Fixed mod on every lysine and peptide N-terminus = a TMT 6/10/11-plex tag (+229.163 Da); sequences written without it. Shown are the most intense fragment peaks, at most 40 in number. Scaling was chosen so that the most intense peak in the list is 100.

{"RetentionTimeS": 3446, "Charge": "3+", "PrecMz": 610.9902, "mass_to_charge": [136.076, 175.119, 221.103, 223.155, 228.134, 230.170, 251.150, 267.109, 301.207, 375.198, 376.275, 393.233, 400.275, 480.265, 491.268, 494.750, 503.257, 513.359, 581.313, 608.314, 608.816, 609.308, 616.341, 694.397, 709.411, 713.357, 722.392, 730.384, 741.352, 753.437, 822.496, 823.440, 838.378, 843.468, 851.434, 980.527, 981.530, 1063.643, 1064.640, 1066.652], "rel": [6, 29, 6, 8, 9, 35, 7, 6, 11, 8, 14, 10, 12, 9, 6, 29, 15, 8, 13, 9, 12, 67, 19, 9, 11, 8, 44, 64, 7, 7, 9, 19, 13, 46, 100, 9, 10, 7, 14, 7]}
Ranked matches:
1) YSELEHLNIQAER (confidence 0.99)
Molecular formula: C77[13C]4H128N21[15N]O26 | Error: +0.7 ppm | Matched intensity: 82% | Backbone bonds with an ion: 11 of 12 | Species: Drosophila melanogaster | Stretches of unproven order: A11-E12
Identified fragments: 136.076 -> Y immonium, 175.119 -> y1, 223.155 -> internal HL-CO, 228.134 -> internal LN, 230.170 -> whole tag, 251.150 -> internal HL, 267.109 -> internal EH, 375.198 -> y3, 393.233 -> b1, 480.265 -> b2, 494.750 -> b6^2, 503.257 -> y4, 581.313 -> a3, 608.314 -> b8^2, 608.816 -> b8^2 M+1, 609.308 -> b3, 616.341 -> y5, 694.397 -> a4, 713.357 -> y6-NH3, 722.392 -> b4, 730.384 -> y6, 823.440 -> a5, 843.468 -> y7, 851.434 -> b5, 980.527 -> y8, 981.530 -> y8 M+1

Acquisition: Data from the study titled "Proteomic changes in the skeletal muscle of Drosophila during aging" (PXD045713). Sample species: Drosophila melanogaster. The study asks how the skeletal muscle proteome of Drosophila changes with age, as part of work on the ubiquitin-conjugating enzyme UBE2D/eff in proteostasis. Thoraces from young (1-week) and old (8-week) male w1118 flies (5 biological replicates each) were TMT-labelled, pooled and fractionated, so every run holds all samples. Experimental condition: run type: fraction series; strain: w1118; material: thorax (skeletal muscle), male; mixed conditions: age 1 week and 8 weeks; fraction: 10. The enzyme used for digestion was trypsin. Instrument and fragmentation method: Orbitrap Fusion, HCD.